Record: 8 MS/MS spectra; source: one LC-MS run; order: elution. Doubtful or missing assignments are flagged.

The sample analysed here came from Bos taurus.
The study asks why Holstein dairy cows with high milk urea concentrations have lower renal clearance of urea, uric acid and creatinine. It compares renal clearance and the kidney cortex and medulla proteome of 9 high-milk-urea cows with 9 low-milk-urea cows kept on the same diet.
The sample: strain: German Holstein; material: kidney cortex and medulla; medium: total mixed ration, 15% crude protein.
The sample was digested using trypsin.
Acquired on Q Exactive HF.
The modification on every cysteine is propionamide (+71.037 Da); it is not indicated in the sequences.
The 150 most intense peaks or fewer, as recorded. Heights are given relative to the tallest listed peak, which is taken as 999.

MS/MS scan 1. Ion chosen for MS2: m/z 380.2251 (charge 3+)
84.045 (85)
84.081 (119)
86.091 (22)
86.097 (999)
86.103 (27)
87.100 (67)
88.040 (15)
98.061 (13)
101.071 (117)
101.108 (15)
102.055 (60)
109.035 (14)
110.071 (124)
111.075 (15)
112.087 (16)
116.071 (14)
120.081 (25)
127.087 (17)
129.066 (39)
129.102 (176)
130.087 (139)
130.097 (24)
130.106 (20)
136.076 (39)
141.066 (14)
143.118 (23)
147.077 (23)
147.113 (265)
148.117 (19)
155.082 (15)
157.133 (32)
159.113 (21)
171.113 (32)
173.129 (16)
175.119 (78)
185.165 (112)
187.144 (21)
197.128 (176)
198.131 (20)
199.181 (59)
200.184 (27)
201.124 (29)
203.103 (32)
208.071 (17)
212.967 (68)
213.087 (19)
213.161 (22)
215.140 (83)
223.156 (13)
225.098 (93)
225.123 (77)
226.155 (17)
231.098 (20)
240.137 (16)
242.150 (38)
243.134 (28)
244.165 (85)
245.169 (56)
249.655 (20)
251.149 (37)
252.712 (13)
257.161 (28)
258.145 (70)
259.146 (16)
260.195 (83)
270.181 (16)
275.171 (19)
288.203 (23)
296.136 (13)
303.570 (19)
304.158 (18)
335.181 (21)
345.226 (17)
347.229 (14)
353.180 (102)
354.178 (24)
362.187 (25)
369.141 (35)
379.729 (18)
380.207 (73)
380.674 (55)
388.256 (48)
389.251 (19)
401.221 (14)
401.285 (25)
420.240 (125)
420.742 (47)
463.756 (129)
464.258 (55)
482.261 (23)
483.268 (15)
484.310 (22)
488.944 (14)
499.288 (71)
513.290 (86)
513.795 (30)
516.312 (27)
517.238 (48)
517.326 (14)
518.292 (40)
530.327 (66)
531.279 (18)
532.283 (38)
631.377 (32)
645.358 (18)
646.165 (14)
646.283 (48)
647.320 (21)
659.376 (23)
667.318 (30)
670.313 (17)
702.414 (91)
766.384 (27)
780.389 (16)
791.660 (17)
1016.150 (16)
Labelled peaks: imm. L/I at 86.097, y1+ at 147.113, y1-H2O+ at 129.102, y1-NH3+ at 130.087, y9++ at 463.756, y8++ at 420.240, imm. H at 110.071, imm. K-NH3 at 84.081, a2+ at 185.165, internal SH at 225.098, y7+ at 702.414, y10++ at 513.290, y2+ at 260.195, internal TGV at 258.145, imm. L/I M+1 at 87.100, y9++ M+1 at 464.258, y8++ M+1 at 420.742, y6+ at 631.377, y10++ M+1 at 513.795, b2+ at 213.161, y1-H2O+ M+1 at 130.106, y1+ M+1 at 148.117, internal GVL at 270.181, internal TGV M+1 at 259.146, imm. K at 101.108, imm. H M+1 at 111.075, internal SHA at 296.136
Top hit: IVSHANTGVLK, 99%
PTMs: none; Theoretical neutral mass: 1137.6506 Da

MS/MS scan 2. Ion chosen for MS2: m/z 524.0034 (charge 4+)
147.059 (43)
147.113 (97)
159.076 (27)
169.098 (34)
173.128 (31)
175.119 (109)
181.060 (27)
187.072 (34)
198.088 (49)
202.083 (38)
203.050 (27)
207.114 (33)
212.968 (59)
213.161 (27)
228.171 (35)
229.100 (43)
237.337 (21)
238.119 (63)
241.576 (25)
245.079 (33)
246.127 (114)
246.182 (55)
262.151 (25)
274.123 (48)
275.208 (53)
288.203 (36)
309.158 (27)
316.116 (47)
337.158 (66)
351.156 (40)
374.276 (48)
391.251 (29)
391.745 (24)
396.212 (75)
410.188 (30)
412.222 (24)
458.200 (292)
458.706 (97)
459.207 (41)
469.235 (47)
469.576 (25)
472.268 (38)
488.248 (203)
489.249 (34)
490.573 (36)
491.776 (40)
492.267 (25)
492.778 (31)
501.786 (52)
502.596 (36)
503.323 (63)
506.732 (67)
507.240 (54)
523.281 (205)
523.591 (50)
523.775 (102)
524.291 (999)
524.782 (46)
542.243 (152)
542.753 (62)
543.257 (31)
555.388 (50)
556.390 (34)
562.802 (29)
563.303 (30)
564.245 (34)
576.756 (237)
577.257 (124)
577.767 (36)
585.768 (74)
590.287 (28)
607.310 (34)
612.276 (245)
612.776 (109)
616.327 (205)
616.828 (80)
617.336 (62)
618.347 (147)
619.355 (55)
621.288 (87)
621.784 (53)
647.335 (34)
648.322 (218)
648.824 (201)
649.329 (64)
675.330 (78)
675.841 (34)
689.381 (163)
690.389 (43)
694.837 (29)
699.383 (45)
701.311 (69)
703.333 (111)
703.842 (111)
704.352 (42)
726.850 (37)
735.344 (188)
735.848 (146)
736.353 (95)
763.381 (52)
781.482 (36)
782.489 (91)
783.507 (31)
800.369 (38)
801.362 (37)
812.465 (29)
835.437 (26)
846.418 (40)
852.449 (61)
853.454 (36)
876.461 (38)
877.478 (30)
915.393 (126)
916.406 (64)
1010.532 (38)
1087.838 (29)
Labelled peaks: b7++ at 458.200, b11-H2O++ at 612.276, b10-H2O++ at 576.756, y6+ at 689.381, b9++ at 542.243, y5+ at 618.347, b7+ at 915.393, b10-H2O++ M+1 at 577.257, b11-H2O++ M+1 at 612.776, y1+ at 147.113, b7++ M+1 at 458.706, b11++ at 621.288, b10++ at 585.768, b5+ at 701.311, b8++ at 506.732, y4+ at 503.323, y7+ at 852.449, y5+ M+1 at 619.355, b11++ M+1 at 621.784, y2+ at 275.208, y3+ at 374.276, internal ADE at 316.116, y6+ M+1 at 690.389, b7++ M+2 at 459.207, b5++ at 351.156, y9+ at 1010.532, b6+ at 800.369, y7+ M+1 at 853.454, y12++ at 647.335, b4+ at 564.245, y7-NH3+ at 835.437
Top hit: YREDHVDPASAYADEVKK, 99%
PTMs: none; Theoretical neutral mass: 2091.9861 Da

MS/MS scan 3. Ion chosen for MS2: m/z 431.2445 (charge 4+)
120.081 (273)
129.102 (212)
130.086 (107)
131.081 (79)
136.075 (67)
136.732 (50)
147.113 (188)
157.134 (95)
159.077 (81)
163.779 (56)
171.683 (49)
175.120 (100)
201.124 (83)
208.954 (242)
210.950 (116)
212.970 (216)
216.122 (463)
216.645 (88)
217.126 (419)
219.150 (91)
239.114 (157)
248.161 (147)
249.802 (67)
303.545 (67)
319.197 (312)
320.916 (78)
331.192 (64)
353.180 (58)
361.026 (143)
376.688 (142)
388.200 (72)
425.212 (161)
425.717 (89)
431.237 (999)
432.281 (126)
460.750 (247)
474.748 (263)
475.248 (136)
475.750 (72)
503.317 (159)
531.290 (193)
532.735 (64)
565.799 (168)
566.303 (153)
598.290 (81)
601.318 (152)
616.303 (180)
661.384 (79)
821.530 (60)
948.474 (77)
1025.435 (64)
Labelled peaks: y3+ at 319.197, b8++ at 474.748, y1-H2O+ at 129.102, b9++ at 531.290, y1+ at 147.113, b10-H2O++ at 565.799, b7++ at 425.212, y5+ at 503.317, b2+ at 239.114, b10-H2O++ M+1 at 566.303, b11-H2O++ at 601.318, y2+ at 248.161, b6++ at 376.688, b8++ M+1 at 475.248, y1-NH3+ at 130.086, b7++ M+1 at 425.717, y4++ at 216.645, internal LS at 201.124, internal SA at 159.077, internal SA-CO at 131.081, y7+ at 661.384, b8++ M+2 at 475.750, y7++ at 331.192
Top hit: THELRDPVLSAAIATK, 99%
PTMs: none; Theoretical neutral mass: 1720.9472 Da

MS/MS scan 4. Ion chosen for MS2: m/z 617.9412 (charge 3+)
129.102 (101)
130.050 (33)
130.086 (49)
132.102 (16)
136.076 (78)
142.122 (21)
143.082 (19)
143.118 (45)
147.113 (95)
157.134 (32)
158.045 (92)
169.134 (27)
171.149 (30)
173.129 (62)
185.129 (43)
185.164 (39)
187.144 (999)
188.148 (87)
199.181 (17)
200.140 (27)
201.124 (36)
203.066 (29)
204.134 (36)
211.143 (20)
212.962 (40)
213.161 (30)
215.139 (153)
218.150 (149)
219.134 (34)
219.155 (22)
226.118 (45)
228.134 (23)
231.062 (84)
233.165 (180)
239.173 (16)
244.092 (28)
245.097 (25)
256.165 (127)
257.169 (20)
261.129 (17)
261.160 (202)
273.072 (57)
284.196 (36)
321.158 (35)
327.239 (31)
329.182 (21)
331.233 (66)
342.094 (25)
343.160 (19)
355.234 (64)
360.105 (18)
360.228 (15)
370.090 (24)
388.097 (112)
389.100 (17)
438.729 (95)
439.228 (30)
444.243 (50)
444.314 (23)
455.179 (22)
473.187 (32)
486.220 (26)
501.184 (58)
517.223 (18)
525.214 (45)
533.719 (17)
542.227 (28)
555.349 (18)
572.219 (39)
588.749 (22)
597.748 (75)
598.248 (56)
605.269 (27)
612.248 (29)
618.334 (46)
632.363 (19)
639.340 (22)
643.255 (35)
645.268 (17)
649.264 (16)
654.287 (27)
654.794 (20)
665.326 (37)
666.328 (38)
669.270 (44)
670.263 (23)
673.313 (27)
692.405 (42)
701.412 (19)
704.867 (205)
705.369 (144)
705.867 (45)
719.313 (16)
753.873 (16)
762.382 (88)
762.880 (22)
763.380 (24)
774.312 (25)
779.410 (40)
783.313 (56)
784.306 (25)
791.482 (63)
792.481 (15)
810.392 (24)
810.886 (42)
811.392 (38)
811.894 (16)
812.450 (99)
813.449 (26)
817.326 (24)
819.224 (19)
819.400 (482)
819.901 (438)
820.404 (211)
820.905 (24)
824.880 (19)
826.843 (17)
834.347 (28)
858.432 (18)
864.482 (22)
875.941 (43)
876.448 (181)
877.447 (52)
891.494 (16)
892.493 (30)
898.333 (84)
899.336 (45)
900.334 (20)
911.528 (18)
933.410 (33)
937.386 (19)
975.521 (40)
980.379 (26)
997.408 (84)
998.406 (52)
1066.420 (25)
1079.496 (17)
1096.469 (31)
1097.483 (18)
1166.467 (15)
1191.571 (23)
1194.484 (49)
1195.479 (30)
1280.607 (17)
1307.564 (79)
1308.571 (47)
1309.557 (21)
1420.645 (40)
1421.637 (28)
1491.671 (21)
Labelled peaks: b3+ at 388.097, y1-H2O+ at 129.102, y1+ at 147.113, b1+ at 158.045, y8+ at 898.333, y9+ at 997.408, b4+ at 501.184, b2+ at 273.072, y7+ at 783.313, y9+ M+1 at 998.406, y1-NH3+ at 130.086, y4+ at 525.214, y8+ M+1 at 899.336, y6+ at 669.270, b5+ at 572.219, b6+ at 643.255, y2+ at 321.158, a1+ at 130.050, y9-CH4SO+ at 933.410, a4+ at 473.187, y10+ at 1096.469, y5+ at 612.248, y8-CH4SO+ at 834.347, y6-CH4SO+ at 605.269, y9-NH3+ at 980.379, b3-H2O+ at 370.090, y8+ M+2 at 900.334, a3+ at 360.105, b3+ M+1 at 389.100, y12+ at 1280.607, y7-CH4SO+ at 719.313
Top hit: [+42.0106]-DDDIAALVVDNGSGM[+15.9949]CK, 99%
PTMs: acetylation on the N-terminus and oxidation on M15; Theoretical neutral mass: 1850.8026 Da
Probably co-isolated: TLNDMRQEYEQLIAK [z=3] - b2+ at 215.139, y2+ at 218.150, b3+ at 329.182, y3+ at 331.233, y4+ at 444.314, y7+ at 864.482

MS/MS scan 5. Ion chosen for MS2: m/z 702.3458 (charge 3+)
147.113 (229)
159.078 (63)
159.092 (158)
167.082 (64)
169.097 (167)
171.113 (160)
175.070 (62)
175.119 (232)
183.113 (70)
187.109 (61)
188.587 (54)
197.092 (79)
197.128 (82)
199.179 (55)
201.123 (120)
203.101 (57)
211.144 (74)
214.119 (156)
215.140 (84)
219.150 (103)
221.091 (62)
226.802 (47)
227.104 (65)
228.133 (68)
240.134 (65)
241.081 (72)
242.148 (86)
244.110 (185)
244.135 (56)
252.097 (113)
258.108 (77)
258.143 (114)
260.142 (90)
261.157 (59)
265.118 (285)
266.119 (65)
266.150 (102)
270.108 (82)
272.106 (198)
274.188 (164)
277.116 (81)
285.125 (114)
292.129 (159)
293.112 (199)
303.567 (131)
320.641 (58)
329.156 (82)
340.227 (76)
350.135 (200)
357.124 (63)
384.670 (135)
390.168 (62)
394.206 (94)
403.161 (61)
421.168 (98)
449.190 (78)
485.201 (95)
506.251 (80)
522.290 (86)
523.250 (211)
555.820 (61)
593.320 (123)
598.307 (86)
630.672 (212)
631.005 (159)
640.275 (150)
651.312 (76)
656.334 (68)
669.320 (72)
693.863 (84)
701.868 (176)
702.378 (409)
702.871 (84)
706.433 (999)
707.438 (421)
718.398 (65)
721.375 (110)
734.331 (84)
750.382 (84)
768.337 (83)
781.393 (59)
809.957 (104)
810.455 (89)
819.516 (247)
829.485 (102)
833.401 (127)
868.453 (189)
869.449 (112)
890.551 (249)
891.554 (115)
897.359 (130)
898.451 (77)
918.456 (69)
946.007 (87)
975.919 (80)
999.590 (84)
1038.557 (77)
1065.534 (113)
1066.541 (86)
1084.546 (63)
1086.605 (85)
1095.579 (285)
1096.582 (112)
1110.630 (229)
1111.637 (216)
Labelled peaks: y10+ at 1095.579, y1+ at 147.113, y7+ at 868.453, b6+ at 640.275, y5+ at 593.320, y2-H2O+ at 258.143, y10+ M+1 at 1096.582, y7+ M+1 at 869.449, y6+ at 721.375, y4+ at 522.290, b7+ at 768.337, y9+ at 1038.557, b3-H2O+ at 357.124
Top hit: ECAPPAQELGGLFQAFVEK, 90%
PTMs: only the fixed ones; Theoretical neutral mass: 2104.0299 Da

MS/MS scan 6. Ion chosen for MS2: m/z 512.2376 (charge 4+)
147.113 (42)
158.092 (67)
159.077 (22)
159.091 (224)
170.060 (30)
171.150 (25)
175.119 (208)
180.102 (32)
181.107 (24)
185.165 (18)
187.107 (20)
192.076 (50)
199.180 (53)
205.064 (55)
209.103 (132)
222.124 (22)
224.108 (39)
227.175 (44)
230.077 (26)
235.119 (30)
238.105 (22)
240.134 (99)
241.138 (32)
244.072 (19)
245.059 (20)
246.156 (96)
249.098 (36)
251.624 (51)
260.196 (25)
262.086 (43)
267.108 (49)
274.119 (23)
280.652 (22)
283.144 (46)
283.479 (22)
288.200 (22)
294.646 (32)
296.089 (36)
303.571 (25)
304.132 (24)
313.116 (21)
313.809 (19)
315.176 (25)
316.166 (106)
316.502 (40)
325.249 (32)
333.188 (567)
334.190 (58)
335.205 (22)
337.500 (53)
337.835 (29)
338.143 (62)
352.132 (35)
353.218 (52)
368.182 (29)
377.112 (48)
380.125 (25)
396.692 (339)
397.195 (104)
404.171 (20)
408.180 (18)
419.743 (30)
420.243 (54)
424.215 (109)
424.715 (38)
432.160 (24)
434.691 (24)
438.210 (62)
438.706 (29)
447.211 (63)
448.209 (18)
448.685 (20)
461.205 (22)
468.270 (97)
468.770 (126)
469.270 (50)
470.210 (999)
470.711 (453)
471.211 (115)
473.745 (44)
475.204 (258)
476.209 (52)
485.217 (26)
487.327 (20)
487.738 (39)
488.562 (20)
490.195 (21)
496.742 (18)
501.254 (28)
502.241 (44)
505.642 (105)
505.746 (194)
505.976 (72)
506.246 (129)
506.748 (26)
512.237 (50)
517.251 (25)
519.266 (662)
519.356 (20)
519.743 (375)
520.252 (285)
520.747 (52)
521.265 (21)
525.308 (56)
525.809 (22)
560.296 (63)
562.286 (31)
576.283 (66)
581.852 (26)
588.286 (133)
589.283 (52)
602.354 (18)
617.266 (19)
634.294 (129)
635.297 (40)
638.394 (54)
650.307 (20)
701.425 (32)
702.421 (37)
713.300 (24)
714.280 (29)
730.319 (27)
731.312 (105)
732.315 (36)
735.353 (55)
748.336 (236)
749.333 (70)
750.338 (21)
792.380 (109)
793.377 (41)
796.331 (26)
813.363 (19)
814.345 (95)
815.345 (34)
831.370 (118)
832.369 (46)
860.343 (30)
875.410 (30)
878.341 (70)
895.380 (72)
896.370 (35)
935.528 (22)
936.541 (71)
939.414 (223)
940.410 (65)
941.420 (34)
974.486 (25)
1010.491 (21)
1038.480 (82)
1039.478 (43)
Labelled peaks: b8++ at 470.210, y4+ at 519.266, y3+ at 333.188, b8++ M+1 at 470.711, b9++ at 519.743, b7++ at 396.692, b4+ at 475.204, y6+ at 748.336, imm. W at 159.091, b8+ at 939.414, y1+ at 175.119, b5+ at 588.286, b2+ at 209.103, y5+ at 634.294, y7-CH4SO+ at 831.370, b8++ M+2 at 471.211, b7+ at 792.380, y6-NH3+ at 731.312, b7++ M+1 at 397.195, y2+ at 246.156, b9+ at 1038.480, y7+ at 895.380, y6+ M+1 at 749.333, y7-NH3+ at 878.341, y1-NH3+ at 158.092, b10++ at 576.283, b8+ M+1 at 940.410, a4+ at 447.211, a5+ at 560.296, b3+ at 338.143, y3+ M+1 at 334.190, internal GM[+15.9949] at 205.064, b6+ at 735.353, b4+ M+1 at 476.209, y4-NH3++ at 251.624, precursor++++ at 512.237, internal HE at 267.108, internal M[+15.9949]ND at 377.112, y7-CH4SO+ M+1 at 832.369, y4-NH3+ at 502.241, internal M[+15.9949]N at 262.086, b9+ M+1 at 1039.478, b7+ M+1 at 793.377, y5+ M+1 at 635.297, y6-NH3+ M+1 at 732.315, internal HE-H2O at 249.098, internal FGM[+15.9949] at 352.132, b8+ M+2 at 941.420, b5++ at 294.646, b8-CH4SO+ at 875.410, b6++ at 368.182, y4-H2O+ at 501.254, y6-H2O+ at 730.319, internal ND at 230.077, internal HEHI at 517.251, y3-H2O+ at 315.176, b9-CH4SO+ at 974.486, internal GM[+15.9949]V at 304.132, a2+ at 181.107, internal WS at 274.119, b8-H2O++ at 461.205, b4++ at 238.105, internal SA at 159.077, internal LM[+15.9949]ND at 490.195, y6+ M+2 at 750.338, a9+ at 1010.491, b8+++ at 313.809, y5-NH3+ at 617.266
Top hit: AHEHIFGM[+15.9949]VLM[+15.9949]NDWSAR, 99%
PTMs: oxidation on M8 and oxidation on M11; Theoretical neutral mass: 2044.9248 Da

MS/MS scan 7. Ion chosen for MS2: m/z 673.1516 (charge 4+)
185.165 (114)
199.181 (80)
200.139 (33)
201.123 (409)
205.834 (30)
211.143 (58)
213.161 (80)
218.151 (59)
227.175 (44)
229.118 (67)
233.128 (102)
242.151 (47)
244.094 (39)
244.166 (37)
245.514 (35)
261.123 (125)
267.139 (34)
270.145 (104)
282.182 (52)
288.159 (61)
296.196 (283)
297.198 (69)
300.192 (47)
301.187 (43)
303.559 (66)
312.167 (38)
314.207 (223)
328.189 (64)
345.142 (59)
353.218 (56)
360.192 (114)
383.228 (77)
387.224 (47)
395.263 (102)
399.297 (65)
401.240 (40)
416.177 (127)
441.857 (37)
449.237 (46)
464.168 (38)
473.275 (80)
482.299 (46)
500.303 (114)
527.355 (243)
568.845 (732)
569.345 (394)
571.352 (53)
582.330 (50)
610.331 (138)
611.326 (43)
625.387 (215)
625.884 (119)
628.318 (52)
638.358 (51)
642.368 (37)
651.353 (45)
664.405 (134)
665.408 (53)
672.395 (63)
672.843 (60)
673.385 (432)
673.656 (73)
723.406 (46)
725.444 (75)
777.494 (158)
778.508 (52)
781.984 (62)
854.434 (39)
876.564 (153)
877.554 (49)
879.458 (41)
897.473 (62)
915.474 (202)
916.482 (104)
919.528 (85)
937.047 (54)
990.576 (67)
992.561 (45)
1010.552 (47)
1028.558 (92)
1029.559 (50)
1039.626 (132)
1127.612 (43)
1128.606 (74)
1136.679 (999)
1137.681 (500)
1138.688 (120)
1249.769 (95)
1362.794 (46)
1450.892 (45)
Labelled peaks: y10+ at 1136.679, y10++ at 568.845, y10+ M+1 at 1137.681, b2+ at 201.123, y10++ M+1 at 569.345, internal ISL-H2O at 296.196, y5+ at 527.355, internal ISL at 314.207, y11++ at 625.387, b9+ at 915.474, y7+ at 777.494, y8+ at 876.564, internal PYVLH at 610.331, y6+ at 664.405, y9+ at 1039.626, internal ATQD at 416.177, internal PY at 261.123, y10+ M+2 at 1138.688, y11++ M+1 at 625.884, internal PYV at 360.192, internal LV-CO at 185.165, b5+ at 500.303, b9+ M+1 at 916.482, b3-H2O+ at 270.145, internal PY-CO at 233.128, y11+ at 1249.769, b10+ at 1028.558, internal LV at 213.161, internal LL-CO at 199.181, internal LPYV at 473.275, b4-H2O+ at 383.228, y13++ at 725.444, internal ISL-H2O M+1 at 297.198, internal DL at 229.118, internal DLV at 328.189, b9-H2O+ at 897.473, y14++ at 781.984, b3+ at 288.159, y2+ at 218.151, internal TQD at 345.142, internal LP at 211.143, y6+ M+1 at 665.408, b10+ M+1 at 1029.559, y3-NH3+ at 300.192, internal SSLV at 387.224, b10-H2O+ at 1010.552, b5-H2O+ at 482.299, internal LL at 227.175, b4+ at 401.240, internal QD at 244.094, y2-H2O+ at 200.139
Top hit: LSSLVATQDLVISLLPYVLHPLVAK, 99%
PTMs: none; Theoretical neutral mass: 2688.5830 Da

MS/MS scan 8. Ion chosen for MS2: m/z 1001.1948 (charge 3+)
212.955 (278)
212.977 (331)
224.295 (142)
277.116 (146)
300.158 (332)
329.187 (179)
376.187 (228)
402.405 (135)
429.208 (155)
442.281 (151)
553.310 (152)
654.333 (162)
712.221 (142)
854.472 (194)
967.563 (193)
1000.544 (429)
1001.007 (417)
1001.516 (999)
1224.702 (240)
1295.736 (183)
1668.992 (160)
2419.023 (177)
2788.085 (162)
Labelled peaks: b3+ at 300.158, y11+ at 1224.702, internal VFE at 376.187, y7+ at 854.472, y8+ at 967.563, y12+ at 1295.736, b4-H2O+ at 429.208, y4+ at 553.310
Top hit: EAVFEVSDTMSAVLQVATGVISTLQIHR, 60%; alternatively none of these, 40%